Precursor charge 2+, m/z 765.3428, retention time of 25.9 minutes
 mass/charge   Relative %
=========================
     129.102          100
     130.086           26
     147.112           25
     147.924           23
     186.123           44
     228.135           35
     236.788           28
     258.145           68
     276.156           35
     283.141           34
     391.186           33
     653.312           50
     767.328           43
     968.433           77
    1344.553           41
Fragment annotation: 147.112 [y1 +K], 276.156 [y2 +E], 391.186 [y3 +D], 653.312 [y5 +YV], 968.433 [y8 +ADE], 1344.553 [y11 +DNF], 186.123 [b2 +GK], 129.102 [y1-H2O], 130.086 [y1-NH3], 258.145 [y2-H2O], 283.141 [b3-H2O]
Match: GKDNFADEYVDEK [confident, 99%]
PTMs: none | Chemical formula: C66H96N16O26 | Calculated monoisotopic mass: 1528.6682 Da | Error: +1.9 ppm | Bond coverage: 6 of 12 | Protein's organism: Saccharomyces cerevisiae | Residues the ladder does not order: G1-K2, D3-F5, A6-E8, Y9-V10

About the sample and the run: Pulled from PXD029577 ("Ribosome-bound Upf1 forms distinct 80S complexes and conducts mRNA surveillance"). Sample source (organism): Saccharomyces cerevisiae. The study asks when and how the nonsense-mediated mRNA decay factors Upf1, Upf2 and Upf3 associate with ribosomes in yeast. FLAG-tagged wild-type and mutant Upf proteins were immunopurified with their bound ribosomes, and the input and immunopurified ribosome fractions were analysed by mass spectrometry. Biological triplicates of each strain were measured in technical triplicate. Conditions of this sample: method: Orbitrap Fusion Lumos, C-terminal FLAG tag dataset. Protease: trypsin.